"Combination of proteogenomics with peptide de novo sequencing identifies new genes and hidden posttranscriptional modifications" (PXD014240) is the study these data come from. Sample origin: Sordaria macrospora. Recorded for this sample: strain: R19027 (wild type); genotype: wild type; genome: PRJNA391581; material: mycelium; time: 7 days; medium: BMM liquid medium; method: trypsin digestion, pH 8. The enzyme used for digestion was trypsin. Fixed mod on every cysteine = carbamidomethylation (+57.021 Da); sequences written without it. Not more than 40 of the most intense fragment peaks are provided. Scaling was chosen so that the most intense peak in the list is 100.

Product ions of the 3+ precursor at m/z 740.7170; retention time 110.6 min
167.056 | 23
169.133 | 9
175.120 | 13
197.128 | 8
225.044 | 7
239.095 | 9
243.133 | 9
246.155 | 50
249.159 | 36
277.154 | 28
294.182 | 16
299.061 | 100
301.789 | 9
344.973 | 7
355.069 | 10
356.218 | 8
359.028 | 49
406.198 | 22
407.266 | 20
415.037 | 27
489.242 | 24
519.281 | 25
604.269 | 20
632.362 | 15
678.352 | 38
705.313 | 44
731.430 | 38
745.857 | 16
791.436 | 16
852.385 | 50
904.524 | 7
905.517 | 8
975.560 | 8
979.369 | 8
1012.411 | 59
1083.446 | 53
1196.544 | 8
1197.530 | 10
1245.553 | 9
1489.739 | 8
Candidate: YLELIVPPVLACFTDQDAR, probability 0.99
Molecular formula: C101H158N24O30S; Calculated monoisotopic mass: 2219.1296 Da; Protein match: Vacuolar protein 14 C-terminal Fig4-binding domain-containing protein (SMACR_08299, A0A8S8ZPG1); Organism: Sordaria macrospora; Measured neutral mass: 2219.129 Da
Peak labels: 169.133: int(VP-CO), 175.120: y1, 197.128: int(VP), 243.133: int(LE), 246.155: y2, 249.159: a2, 277.154: b2, 294.182: int(VPP), 356.218: int(LEL), 406.198: b3, 407.266: int(IVPP), 489.242: y4, 519.281: b4, 604.269: y5, 632.362: b5, 705.313: y6, 731.430: b6, 852.385: y7, 1012.411: y8, 1083.446: y9, 1196.544: y10, 1489.739: y13